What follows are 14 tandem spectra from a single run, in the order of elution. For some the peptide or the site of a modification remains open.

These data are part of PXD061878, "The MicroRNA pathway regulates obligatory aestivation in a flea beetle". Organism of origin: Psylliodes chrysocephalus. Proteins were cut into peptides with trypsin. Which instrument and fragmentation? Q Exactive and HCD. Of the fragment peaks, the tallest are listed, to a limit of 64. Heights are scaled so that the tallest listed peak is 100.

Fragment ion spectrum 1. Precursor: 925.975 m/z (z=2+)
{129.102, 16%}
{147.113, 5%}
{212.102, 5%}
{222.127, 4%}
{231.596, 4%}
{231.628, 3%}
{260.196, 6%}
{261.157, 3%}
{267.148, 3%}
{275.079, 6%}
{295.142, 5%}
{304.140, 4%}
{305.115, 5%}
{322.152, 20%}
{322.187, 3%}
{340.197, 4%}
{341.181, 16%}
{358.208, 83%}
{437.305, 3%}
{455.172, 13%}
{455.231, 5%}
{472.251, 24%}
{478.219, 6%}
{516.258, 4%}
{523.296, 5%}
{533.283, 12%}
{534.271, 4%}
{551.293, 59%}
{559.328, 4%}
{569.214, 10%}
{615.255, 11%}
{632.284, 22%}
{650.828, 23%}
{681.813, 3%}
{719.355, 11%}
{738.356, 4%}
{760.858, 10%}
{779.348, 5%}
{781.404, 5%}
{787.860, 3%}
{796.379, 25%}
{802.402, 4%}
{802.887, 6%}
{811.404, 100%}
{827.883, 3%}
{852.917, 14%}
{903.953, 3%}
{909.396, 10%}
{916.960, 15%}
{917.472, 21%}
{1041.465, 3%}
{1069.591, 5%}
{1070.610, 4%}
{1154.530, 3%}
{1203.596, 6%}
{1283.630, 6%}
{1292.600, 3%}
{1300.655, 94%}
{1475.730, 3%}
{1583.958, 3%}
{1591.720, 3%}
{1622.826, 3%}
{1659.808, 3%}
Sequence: not identified

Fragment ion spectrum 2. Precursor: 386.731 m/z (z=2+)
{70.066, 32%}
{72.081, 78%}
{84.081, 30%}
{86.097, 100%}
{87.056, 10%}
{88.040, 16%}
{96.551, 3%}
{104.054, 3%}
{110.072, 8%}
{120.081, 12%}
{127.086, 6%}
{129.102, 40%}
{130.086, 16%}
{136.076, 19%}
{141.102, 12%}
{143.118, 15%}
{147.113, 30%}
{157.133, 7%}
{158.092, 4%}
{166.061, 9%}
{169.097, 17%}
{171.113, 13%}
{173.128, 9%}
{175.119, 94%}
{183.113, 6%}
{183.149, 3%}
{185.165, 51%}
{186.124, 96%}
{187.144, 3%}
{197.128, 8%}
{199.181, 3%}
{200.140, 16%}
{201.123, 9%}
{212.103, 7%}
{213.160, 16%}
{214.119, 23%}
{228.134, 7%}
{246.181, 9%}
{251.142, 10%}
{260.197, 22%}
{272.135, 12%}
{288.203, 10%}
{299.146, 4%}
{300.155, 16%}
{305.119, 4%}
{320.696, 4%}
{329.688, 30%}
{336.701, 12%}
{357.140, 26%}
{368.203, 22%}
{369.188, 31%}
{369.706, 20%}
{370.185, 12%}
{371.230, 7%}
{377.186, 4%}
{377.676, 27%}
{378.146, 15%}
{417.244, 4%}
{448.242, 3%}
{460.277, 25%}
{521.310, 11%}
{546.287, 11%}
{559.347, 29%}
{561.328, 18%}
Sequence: NVVAEIK - 55%
Peaks accounted for: 72.081 -> immonium V; 84.081 -> immonium K-NH3; 86.097 -> immonium L/I; 87.056 -> a1; 129.102 -> y1-H2O; 130.086 -> y1-NH3; 147.113 -> y1; 186.124 -> a2; 214.119 -> b2; 260.197 -> y2; 300.155 -> internal VAE; 371.230 -> y3-H2O; 460.277 -> y4; 559.347 -> y5

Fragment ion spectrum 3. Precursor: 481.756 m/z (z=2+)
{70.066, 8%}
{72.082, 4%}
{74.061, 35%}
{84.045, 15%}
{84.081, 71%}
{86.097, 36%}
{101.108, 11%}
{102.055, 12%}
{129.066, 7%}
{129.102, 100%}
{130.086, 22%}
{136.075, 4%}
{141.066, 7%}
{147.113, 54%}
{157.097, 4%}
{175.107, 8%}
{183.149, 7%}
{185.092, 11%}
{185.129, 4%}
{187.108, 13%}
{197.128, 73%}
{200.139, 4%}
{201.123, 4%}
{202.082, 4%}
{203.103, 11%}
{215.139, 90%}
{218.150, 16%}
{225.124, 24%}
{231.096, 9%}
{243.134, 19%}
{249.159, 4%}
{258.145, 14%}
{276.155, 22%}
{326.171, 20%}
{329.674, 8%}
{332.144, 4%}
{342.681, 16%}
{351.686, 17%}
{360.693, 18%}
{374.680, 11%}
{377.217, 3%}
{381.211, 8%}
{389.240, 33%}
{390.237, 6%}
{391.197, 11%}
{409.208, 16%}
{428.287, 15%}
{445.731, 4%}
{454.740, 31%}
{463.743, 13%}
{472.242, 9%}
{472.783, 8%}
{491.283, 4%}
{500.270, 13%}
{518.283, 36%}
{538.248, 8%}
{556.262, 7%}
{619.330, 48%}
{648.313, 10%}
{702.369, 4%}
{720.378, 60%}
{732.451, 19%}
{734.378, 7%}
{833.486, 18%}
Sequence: ELTTELEK - 98%
Calculated monoisotopic mass: 961.4968 Da
Explained intensity: 68%
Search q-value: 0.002
Order taken from the database: E1-L2
Peaks accounted for: 74.061 -> immonium T; 84.045 -> immonium E-H2O; 84.081 -> immonium K-NH3; 86.097 -> immonium L/I; 101.108 -> immonium K; 102.055 -> a1; 129.102 -> y1-H2O; 130.086 -> y1-NH3; 147.113 -> y1; 175.107 -> internal TT-CO; 185.092 -> internal TT-H2O; 203.103 -> internal TT; 215.139 -> a2; 225.124 -> b2-H2O; 231.096 -> internal TE; 243.134 -> b2; 258.145 -> y2-H2O; 276.155 -> y2; 326.171 -> b3-H2O; 332.144 -> internal TTE; 351.686 -> y6-H2O^2+; 360.693 -> y6^2+; 389.240 -> y3; 500.270 -> y4-H2O; 518.283 -> y4; 556.262 -> b5-H2O; 619.330 -> y5; 702.369 -> y6-H2O; 720.378 -> y6

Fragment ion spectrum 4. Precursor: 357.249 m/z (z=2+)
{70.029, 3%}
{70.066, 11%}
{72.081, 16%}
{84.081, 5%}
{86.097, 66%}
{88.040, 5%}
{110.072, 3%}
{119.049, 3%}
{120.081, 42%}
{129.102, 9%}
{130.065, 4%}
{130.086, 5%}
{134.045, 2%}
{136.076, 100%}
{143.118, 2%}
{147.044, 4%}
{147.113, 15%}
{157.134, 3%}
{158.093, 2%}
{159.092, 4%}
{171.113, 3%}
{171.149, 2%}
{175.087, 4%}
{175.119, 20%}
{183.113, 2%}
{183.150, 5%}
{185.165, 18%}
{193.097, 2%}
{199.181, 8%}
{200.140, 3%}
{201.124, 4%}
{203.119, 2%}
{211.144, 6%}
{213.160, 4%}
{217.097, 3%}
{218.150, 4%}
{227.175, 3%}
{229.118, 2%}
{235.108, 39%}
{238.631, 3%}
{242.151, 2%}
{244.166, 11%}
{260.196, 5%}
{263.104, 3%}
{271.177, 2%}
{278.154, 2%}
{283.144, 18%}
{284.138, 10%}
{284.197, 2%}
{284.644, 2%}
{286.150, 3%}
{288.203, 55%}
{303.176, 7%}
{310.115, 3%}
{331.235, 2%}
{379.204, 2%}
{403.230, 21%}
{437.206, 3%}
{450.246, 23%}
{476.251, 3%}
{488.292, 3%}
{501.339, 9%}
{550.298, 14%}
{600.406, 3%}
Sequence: IVGILAK - 70%
Peaks accounted for: 72.081 -> immonium V; 84.081 -> immonium K-NH3; 86.097 -> immonium L/I; 129.102 -> y1-H2O; 130.086 -> y1-NH3; 147.113 -> y1; 185.165 -> a2; 200.140 -> y2-H2O; 201.124 -> y2-NH3; 213.160 -> b2; 218.150 -> y2; 284.197 -> internal GIL; 331.235 -> y3; 501.339 -> y5; 600.406 -> y6

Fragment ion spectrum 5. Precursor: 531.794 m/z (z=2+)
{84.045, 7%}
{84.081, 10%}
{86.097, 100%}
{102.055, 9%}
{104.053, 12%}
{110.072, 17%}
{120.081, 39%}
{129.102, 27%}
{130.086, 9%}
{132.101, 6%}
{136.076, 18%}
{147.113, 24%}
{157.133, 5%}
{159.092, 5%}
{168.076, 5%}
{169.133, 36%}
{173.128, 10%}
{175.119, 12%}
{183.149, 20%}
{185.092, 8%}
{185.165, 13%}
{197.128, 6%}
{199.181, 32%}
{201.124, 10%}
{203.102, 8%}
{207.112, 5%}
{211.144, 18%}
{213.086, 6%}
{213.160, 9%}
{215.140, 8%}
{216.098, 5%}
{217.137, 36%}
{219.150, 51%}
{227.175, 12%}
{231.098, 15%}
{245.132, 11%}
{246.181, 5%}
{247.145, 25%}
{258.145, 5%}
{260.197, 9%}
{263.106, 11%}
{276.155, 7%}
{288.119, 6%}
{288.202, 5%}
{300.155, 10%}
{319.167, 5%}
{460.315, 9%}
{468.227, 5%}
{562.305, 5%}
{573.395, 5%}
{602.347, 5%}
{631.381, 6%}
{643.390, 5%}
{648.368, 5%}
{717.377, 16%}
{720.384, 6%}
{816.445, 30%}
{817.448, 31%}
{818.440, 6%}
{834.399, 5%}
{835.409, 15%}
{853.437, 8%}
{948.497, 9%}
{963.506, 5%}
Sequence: VFVDSPLASK - 90%
Calculated monoisotopic mass: 1061.5757 Da
Explained intensity: 42%
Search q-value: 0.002
Order taken from the database: S5-S9
Peaks accounted for: 84.081 -> immonium K-NH3; 86.097 -> immonium L/I; 120.081 -> immonium F; 129.102 -> y1-H2O; 130.086 -> y1-NH3; 147.113 -> y1; 219.150 -> a2; 247.145 -> b2; 602.347 -> y6; 717.377 -> y7; 816.445 -> y8; 817.448 -> y8 13C; 963.506 -> y9

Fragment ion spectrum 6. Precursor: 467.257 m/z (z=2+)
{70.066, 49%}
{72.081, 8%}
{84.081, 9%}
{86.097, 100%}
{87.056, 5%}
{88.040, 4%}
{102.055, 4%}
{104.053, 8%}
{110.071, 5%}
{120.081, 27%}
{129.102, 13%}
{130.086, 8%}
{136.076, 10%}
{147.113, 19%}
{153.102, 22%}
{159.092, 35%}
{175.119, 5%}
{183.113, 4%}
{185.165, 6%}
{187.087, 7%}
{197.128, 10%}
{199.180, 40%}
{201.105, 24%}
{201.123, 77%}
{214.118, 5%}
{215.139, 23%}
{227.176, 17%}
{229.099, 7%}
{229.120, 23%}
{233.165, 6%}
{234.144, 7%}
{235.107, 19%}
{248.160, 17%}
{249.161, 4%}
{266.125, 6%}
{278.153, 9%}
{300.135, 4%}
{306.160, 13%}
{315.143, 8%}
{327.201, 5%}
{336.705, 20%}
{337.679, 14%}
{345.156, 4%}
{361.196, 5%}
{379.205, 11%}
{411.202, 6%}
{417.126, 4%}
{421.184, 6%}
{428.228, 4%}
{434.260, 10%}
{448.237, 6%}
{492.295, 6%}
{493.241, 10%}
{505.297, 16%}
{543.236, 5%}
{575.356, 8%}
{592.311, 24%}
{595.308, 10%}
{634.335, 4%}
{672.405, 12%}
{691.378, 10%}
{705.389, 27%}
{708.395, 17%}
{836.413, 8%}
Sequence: DLIVNMTK - 95%
Calculated monoisotopic mass: 932.5001 Da
Explained intensity: 41%
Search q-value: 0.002
Order taken from the database: D1-L2
Peaks accounted for: 72.081 -> immonium V; 84.081 -> immonium K-NH3; 86.097 -> immonium L/I; 87.056 -> immonium N; 88.040 -> a1; 104.053 -> immonium M; 129.102 -> y1-H2O; 130.086 -> y1-NH3; 147.113 -> y1; 201.123 -> a2; 229.120 -> b2; 248.160 -> y2; 327.201 -> internal IVN; 361.196 -> y3-H2O; 379.205 -> y3; 493.241 -> y4; 592.311 -> y5; 705.389 -> y6

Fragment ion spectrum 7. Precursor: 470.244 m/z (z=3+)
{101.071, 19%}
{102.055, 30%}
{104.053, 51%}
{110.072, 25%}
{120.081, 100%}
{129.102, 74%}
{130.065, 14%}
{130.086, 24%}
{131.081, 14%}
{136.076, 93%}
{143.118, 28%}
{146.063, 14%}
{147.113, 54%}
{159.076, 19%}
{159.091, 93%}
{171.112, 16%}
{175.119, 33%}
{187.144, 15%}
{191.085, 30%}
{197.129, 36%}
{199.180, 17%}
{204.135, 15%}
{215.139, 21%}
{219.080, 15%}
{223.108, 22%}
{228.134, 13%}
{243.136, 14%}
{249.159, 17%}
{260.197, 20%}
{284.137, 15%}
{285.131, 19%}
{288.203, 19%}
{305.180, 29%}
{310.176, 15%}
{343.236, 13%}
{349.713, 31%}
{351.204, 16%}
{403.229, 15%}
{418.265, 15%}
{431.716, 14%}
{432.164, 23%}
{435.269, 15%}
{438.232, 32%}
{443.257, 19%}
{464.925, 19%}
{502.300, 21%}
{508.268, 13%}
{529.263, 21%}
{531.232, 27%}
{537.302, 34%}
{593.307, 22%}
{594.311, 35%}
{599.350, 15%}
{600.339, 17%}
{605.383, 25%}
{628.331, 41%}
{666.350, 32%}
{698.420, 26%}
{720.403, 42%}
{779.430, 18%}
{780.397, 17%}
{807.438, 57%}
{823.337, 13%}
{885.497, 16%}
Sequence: unknown
Part of the spectrum fits: KIDDGVLEVSGFK, charge 3, m/z 469.59; its peaks: 147.113 -> y1; 351.204 -> y3; 438.232 -> y4; 529.263 -> b5; 537.302 -> y5; 628.331 -> b6; 666.350 -> y6; 779.430 -> y7

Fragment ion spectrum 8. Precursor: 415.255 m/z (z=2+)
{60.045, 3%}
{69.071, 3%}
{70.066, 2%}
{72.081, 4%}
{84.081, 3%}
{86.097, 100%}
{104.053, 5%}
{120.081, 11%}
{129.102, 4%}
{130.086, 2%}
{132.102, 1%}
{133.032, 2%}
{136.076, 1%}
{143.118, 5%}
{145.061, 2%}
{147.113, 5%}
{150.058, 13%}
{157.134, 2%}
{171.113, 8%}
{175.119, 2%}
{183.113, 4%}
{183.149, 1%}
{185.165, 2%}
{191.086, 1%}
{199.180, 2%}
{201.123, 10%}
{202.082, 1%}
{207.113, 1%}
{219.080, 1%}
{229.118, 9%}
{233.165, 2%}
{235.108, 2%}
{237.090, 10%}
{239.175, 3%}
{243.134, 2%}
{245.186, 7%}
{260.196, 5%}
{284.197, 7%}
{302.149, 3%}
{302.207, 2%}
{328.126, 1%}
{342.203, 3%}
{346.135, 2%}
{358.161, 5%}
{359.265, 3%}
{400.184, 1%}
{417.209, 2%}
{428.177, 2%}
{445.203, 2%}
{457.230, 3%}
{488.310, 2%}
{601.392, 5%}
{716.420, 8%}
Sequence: IDLEVLK - 45% / LDIEVLK - 45%
Leucine and isoleucine cannot be told apart here.
Peaks accounted for, assuming the first: 72.081 -> immonium V; 84.081 -> immonium K-NH3; 86.097 -> immonium L/I; 129.102 -> y1-H2O; 130.086 -> y1-NH3; 147.113 -> y1; 201.123 -> a2; 229.118 -> b2; 243.134 -> internal LE; 260.196 -> y2; 342.203 -> b3; 358.161 -> internal DLE; 359.265 -> y3; 457.230 -> internal DLEV; 488.310 -> y4; 601.392 -> y5; 716.420 -> y6

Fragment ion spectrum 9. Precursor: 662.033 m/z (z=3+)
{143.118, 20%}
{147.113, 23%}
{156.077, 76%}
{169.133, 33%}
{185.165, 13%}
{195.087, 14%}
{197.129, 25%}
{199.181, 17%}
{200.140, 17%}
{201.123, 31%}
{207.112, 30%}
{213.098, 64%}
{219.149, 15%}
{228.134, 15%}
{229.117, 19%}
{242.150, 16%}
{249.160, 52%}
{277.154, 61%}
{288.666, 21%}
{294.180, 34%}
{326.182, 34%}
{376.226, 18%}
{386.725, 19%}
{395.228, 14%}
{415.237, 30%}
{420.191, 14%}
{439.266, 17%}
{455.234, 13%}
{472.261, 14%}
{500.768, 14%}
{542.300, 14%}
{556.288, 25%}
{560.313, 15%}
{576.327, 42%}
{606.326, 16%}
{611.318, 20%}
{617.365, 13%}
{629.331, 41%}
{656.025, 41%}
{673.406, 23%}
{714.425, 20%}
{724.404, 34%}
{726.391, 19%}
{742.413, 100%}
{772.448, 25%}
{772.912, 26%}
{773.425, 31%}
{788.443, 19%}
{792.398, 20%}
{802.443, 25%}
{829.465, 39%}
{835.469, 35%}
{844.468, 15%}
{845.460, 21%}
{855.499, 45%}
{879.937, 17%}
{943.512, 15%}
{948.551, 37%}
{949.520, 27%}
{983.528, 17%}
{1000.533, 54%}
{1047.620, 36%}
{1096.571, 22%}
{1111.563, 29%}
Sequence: unknown

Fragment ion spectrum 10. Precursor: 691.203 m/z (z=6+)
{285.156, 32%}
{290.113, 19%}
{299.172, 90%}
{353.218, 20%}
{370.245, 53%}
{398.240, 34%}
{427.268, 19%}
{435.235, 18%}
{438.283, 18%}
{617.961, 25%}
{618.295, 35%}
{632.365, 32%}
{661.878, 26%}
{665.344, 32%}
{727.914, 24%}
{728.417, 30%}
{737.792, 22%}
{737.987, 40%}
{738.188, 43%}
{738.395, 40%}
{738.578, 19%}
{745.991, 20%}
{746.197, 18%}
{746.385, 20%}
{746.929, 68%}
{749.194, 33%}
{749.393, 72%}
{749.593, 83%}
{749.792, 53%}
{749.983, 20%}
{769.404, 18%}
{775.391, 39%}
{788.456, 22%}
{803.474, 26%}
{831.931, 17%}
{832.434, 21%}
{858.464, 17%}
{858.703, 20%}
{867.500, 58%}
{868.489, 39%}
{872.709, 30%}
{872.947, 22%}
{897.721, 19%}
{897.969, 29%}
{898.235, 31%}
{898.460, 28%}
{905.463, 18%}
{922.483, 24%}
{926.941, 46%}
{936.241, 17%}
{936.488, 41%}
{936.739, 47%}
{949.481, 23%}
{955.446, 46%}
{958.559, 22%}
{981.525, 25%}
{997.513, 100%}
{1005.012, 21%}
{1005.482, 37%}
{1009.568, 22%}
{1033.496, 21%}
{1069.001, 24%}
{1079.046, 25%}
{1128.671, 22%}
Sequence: none found

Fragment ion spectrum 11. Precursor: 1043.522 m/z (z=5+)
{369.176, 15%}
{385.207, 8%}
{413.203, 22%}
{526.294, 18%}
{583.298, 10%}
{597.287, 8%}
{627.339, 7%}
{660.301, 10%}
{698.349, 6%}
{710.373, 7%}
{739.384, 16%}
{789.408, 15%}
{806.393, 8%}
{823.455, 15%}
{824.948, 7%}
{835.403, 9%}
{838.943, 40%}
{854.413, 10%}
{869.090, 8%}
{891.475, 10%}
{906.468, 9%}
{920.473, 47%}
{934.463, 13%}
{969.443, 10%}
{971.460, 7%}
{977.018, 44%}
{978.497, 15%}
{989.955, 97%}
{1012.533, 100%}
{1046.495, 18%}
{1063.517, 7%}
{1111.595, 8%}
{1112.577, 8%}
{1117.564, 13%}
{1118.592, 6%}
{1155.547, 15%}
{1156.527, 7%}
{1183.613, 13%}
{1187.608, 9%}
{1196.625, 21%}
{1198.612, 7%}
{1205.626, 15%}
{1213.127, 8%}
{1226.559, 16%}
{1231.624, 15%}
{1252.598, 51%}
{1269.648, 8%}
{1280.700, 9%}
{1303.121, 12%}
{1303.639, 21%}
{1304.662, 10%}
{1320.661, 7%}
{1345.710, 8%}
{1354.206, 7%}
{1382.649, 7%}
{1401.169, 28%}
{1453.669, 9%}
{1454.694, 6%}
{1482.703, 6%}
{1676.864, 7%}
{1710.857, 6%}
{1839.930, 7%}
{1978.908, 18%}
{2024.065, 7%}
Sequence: no peptide assigned

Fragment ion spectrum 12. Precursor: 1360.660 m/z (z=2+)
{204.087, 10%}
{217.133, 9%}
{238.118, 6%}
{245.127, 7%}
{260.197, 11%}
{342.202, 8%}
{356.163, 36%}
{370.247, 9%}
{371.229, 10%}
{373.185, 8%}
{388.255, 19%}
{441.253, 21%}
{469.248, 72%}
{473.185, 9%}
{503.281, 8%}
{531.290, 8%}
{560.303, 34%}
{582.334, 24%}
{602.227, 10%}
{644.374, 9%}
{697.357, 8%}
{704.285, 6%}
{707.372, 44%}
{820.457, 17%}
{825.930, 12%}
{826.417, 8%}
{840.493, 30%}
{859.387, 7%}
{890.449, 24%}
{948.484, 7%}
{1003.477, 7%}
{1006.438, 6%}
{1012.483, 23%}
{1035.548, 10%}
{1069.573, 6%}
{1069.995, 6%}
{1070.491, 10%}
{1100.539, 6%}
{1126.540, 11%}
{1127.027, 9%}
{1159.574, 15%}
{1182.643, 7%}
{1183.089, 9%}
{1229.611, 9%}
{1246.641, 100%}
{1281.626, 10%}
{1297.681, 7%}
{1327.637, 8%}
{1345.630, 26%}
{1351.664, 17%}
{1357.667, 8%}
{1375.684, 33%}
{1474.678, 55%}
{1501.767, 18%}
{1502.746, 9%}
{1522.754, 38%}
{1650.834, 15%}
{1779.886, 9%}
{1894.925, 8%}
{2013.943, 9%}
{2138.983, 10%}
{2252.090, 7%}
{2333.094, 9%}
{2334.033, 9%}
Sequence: GTPFPFQDTDLGFDLNDPVLNQAAK - 90%
Calculated monoisotopic mass: 2719.3130 Da
Explained intensity: 13%
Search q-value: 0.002
Order taken from the database: G1-T2, P3-F4, P5-L11, G12-F13, N16-D17, P18-V19, N21-K25
Peaks accounted for: 238.118 -> b3-H2O; 531.290 -> y5; 644.374 -> y6; 840.493 -> y8; 1069.573 -> y10; 1159.574 -> y21^2+; 1182.643 -> y11; 1281.626 -> y23^2+; 1297.681 -> y12; 1351.664 -> precursor-H2O^2+; 1501.767 -> y14

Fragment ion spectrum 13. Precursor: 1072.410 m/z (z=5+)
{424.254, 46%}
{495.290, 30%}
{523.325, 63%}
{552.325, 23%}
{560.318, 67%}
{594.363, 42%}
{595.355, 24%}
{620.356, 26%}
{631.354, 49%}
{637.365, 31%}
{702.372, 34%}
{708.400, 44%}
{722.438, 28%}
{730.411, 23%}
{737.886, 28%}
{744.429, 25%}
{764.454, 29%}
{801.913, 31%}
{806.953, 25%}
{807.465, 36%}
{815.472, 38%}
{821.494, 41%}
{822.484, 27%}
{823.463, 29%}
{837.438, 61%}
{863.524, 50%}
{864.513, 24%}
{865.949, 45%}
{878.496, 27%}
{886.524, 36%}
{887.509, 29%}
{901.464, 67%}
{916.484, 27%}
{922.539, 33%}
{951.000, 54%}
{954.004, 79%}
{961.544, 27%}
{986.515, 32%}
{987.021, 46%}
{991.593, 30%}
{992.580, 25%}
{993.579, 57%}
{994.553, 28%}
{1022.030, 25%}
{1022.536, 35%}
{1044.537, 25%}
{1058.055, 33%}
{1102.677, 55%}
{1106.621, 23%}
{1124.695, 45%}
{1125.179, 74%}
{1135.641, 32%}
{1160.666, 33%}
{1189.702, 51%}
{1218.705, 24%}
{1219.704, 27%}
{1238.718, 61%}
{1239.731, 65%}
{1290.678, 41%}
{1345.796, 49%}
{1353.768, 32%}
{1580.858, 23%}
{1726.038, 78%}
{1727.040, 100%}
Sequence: unassigned

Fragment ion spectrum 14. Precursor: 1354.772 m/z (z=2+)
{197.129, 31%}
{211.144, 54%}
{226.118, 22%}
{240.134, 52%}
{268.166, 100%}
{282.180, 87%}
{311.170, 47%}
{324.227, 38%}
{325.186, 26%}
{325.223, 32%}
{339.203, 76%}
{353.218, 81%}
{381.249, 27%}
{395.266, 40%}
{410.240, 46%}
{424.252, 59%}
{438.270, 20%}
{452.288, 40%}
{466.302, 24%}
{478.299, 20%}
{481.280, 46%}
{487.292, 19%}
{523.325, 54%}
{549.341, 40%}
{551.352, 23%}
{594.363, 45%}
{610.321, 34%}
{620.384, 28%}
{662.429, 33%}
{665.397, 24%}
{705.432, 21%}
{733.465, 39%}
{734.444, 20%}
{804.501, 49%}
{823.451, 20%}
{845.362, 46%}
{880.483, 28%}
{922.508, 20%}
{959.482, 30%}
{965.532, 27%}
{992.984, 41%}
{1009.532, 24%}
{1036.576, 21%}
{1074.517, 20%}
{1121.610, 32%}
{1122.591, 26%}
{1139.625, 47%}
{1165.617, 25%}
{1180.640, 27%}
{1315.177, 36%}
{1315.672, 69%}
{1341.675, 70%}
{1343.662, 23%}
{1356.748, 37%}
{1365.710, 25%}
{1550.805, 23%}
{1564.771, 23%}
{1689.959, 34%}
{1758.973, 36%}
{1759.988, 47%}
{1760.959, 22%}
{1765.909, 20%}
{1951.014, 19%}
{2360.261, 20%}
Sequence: not identified